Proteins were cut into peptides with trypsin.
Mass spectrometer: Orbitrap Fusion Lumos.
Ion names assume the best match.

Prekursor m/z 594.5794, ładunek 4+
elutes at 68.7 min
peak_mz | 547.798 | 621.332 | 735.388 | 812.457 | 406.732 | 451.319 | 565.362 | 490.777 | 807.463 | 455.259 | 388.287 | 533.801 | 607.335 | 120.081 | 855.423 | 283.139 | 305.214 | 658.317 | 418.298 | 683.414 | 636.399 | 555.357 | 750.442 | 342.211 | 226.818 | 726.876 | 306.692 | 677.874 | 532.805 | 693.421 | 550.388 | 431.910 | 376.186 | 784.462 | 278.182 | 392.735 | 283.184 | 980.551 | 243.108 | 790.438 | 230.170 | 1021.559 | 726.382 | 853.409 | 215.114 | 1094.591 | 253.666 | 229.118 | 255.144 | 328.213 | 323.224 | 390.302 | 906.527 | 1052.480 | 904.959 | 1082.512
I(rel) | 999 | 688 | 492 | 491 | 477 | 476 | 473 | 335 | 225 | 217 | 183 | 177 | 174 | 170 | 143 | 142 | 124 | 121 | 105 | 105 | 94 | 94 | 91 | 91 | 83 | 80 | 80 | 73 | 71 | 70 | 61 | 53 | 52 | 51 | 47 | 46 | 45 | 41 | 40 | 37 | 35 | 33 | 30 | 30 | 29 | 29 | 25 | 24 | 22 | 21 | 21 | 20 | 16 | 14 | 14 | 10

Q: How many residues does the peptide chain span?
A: Residue count: 18.

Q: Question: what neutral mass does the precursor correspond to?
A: The calculation (m/z − 1.00728) × 4 returns 2374.288 Da.

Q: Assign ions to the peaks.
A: 451.319 [y1 +K[+304.2071]] | 565.362 [y2 +N] | 283.184 [y2++] | 636.399 [y3 +A] | 693.421 [y4 +G] | 750.442 [y5 +G] | 807.463 [y6 +G] | 906.527 [y7 +V] | 1021.559 [y8 +D] | 418.298 [b1 +[+304.2071]-L] | 555.357 [b2 +H] | 278.182 [b2++] | 306.692 [b3++ +G] | 683.414 [b4 +A] | 342.211 [b4++] | 812.457 [b5 +E] | 406.732 [b5++] | 455.259 [b6++ +P] | 980.551 [b7 +A] | 490.777 [b7++] | 1094.591 [b8 +N] | 547.798 [b8++] | 621.332 [b9++ +F] | 677.874 [b10++ +L] | 735.388 [b11++ +D] | 790.438 [y6-NH3] | 726.382 [b11-H2O++] | 726.876 [b11-NH3++] | 390.302 [a1] | 784.462 [a5] | 229.118 [int. LD] | 243.108 [int. GAN] | 283.139 [int. PAN] | 376.186 [int. FLD] | 658.317 [int. PANFLD] | 120.081 [imm(F)] | 305.214 [whole tag]

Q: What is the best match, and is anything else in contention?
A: [+304.2071]-LHGAEPANFLDVGGGANK[+304.2071]
Confidence: almost certain, 99%
Other possibilities: none found